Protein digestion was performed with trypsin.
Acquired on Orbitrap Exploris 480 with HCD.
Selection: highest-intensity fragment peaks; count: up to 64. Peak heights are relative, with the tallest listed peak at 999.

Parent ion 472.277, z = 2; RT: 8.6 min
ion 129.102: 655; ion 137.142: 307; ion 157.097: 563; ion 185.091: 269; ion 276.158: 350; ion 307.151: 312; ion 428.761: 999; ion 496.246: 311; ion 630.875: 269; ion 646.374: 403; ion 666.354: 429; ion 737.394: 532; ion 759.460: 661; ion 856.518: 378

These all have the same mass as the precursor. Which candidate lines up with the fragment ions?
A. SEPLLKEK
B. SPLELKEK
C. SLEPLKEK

B - SPLELKEK.

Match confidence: 99%
Peak identities: 129.10 [y1-H2O]; 157.10 [a2]; 185.09 [b2]; 276.16 [y2]; 428.76 [y7++]; 646.37 [y5]; 759.46 [y6]; 856.52 [y7]